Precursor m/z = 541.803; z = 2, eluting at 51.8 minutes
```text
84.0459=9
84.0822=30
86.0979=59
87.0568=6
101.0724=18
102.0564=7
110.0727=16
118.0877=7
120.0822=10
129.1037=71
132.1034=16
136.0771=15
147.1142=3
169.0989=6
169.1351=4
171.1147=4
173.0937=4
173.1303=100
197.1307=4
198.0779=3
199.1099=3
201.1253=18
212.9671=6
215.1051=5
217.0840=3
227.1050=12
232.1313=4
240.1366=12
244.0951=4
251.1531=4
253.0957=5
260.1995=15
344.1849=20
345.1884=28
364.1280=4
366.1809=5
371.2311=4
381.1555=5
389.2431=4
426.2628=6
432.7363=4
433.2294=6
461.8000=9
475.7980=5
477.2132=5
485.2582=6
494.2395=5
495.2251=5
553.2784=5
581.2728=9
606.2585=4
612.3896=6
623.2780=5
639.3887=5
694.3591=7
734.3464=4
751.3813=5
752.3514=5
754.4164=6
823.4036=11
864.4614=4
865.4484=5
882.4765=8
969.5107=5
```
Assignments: [(132.1034, "y1"), (260.1995, "y2"), (389.2431, "y3"), (639.3887, "y5"), (754.4164, "y6"), (882.4765, "y7"), (201.1253, "b2"), (581.2728, "b5"), (694.3591, "b6"), (823.4036, "b7"), (371.2311, "y3-H2O"), (864.4614, "y7-H2O"), (865.4484, "y7-NH3"), (432.7363, "y7-H2O^2"), (433.2294, "y7-NH3^2"), (173.1303, "a2"), (553.2784, "a5"), (244.0951, "internal QD"), (251.1531, "internal HI"), (253.0957, "internal DH"), (366.1809, "internal DHI"), (381.1555, "internal QDH"), (494.2395, "internal LQDH"), (495.2251, "internal DHIE"), (84.0459, "imm E-H2O"), (84.0822, "imm K-NH3"), (86.0979, "imm L/I"), (101.0724, "imm Q"), (102.0564, "imm E"), (110.0727, "imm H")]
Possible sequences: {"SLQDHIEKI": 0.98}
Formula: C47H79N13O16
Calculated mass: 1081.5768 Da
Matched intensity: 57%
Backbone bonds with an ion: 7 of 8
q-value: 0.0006
Organism: Homo sapiens
Neutral mass: 1081.591 Da
Order taken from the database: S1-L2

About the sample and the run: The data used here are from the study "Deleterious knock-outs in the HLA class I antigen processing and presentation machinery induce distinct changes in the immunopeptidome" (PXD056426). Sampled organism(s): Homo sapiens. Experimental condition: strain: HAP1; material: cultured cells; extract: HLA class I immunopeptides (W6/32 immunoprecipitation). The workflow contained no protease digestion step. The instrument in this experiment was Q Exactive HF; ions were fragmented by HCD.